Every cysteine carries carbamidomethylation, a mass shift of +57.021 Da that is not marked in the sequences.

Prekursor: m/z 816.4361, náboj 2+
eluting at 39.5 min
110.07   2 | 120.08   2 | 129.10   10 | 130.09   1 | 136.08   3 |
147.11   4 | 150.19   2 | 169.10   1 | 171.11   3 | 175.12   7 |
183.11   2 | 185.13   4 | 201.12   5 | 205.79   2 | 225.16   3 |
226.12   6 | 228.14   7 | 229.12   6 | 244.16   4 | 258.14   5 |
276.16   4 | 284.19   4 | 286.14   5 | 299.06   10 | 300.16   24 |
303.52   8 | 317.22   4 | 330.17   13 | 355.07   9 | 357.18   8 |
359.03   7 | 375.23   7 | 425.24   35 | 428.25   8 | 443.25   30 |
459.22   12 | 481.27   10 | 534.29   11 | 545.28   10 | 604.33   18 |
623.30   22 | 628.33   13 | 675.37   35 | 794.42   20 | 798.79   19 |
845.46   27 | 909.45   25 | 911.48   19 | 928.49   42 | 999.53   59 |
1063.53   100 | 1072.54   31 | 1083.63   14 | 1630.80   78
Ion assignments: 129.10 -> y1-H2O; 130.09 -> y1-NH3; 147.11 -> y1; 185.13 -> b2; 201.12 -> y2-NH3; 228.14 -> internal GVA; 286.14 -> internal DIG; 300.16 -> b3; 317.22 -> y3; 330.17 -> internal TEV; 357.18 -> internal ADIG; 428.25 -> y4-H2O; 604.33 -> y6; 675.37 -> y7; 845.46 -> y9; 1063.53 -> y11
Proposed peptide: LADIGVAM[+15.9949]GIAGTEVAK
Confidence: almost certain, 99%
PTMs: oxidation on M8
Monoisotopic mass: 1630.8600 Da
Precursor mass error: -1.4 ppm
Cleavages seen: 8 of 16
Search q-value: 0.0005
Taxon: Chlamydomonas reinhardtii
Order not fixed by the main ion series: L1-A2, I4-V6, A7-M8, G9-I10, G12-E14, V15-A16

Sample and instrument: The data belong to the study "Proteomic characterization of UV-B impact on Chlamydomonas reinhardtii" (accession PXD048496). The sample was prepared from Chlamydomonas reinhardtii. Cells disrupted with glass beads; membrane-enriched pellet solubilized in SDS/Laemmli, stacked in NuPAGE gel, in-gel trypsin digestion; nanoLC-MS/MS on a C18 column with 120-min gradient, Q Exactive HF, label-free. Sample conditions: material: cells, membrane-enriched pellet; treatment: control (UV-B blocked); time: 16 h; medium: High Salt Medium. enzyme=trypsin. Acquisition instrument: Q Exactive HF.